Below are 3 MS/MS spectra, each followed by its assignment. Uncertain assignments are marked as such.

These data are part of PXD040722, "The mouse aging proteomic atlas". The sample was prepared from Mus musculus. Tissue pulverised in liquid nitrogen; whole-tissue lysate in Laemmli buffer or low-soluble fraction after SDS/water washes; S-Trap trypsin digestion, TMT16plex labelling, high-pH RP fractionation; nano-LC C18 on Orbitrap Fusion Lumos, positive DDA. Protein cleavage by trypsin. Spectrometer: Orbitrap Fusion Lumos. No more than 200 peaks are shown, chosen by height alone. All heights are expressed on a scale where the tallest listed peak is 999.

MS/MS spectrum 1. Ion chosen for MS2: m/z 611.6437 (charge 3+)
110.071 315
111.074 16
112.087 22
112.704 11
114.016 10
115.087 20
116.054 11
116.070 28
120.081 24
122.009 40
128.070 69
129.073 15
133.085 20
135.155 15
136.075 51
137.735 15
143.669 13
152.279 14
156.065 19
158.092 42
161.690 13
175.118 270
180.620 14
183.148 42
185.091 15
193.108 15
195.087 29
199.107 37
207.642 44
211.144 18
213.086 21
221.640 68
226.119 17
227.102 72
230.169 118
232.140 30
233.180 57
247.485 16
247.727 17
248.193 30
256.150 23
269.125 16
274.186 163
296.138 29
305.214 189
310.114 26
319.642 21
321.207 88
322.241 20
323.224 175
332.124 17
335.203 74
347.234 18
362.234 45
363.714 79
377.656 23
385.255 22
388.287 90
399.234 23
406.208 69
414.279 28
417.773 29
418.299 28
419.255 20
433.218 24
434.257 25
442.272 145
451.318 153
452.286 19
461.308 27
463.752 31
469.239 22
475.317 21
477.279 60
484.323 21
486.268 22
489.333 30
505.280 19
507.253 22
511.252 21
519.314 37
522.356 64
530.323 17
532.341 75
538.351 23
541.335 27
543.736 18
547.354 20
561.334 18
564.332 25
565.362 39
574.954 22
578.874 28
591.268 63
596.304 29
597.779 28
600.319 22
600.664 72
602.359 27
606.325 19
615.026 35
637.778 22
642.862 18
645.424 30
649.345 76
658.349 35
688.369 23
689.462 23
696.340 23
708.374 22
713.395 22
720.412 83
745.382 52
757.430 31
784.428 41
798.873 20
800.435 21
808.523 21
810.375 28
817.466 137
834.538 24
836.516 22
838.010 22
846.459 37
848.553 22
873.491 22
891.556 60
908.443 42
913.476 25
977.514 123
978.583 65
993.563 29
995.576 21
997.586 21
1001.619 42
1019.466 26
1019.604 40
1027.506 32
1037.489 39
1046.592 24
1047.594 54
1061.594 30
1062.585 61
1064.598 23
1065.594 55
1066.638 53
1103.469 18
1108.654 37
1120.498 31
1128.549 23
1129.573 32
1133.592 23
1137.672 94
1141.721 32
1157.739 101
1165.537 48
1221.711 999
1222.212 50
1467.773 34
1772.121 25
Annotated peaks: 175.118 [y1] | 274.186 [y2] | 486.268 [y4] | 713.395 [y6] | 784.428 [y7] | 913.476 [y8] | 1027.506 [y10] | 442.272 [b1] | 221.640 [b1++] | 591.268 [b2] | 296.138 [b2++] | 158.092 [y1-NH3] | 469.239 [y4-NH3] | 414.279 [a1] | 110.071 [imm. H] | 112.087 [imm. R-NH3] | 305.214 [whole tag] | 135.155 [reporter ion] | 111.074 [imm. H 13C]
Assignment: [+304.2071]-HC[+45.9877]LTGGEALNPDVR at M+1 [medium]
Observed mass: 1831.909 Da (M+1 peak)

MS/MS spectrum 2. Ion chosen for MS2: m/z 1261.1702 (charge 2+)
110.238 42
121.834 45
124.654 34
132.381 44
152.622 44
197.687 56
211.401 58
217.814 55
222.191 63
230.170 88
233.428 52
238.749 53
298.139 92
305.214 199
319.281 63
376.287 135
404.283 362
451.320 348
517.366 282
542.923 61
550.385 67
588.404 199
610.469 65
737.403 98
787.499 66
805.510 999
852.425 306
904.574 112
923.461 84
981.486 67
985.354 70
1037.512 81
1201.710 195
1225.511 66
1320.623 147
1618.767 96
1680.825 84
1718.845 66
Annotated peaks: 451.320 [y1] | 550.385 [y2] | 805.510 [y5] | 904.574 [y6] | 1201.710 [y9] | 404.283 [b1] | 517.366 [b2] | 588.404 [b3] | 737.403 [b4] | 852.425 [b5] | 923.461 [b6] | 1037.512 [b8] | 1320.623 [b11] | 787.499 [y5-H2O] | 376.287 [a1] | 298.139 [internal-EPA] | 305.214 [whole tag]
Assignment: [+304.2071]-VLAC[+45.9877]N[+0.9840]AGGPGEPAEVPGTVK[+304.2071] [fairly high]
Observed mass: 2520.326 Da

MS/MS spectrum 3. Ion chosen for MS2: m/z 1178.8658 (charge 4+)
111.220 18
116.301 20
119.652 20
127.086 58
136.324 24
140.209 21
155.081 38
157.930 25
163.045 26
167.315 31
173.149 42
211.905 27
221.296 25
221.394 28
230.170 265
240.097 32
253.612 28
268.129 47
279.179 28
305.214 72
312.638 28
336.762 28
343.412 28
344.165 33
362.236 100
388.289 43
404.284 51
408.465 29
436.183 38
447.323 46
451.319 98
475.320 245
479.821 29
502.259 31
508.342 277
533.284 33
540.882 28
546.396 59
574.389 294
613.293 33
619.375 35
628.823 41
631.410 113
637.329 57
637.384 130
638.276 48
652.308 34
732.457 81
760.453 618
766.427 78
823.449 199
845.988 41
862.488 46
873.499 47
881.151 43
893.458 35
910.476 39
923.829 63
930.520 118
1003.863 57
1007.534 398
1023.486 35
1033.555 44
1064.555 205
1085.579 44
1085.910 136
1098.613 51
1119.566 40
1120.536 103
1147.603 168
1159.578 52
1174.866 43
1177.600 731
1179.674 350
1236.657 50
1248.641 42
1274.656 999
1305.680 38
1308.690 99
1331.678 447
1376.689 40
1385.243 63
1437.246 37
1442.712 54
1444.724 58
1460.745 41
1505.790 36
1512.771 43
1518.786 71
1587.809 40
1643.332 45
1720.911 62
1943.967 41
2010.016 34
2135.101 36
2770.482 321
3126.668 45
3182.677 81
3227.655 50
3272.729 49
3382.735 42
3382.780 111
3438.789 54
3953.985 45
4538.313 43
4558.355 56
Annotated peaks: no ion series assigned
Assignment: no reliable match
Observed mass: 4711.434 Da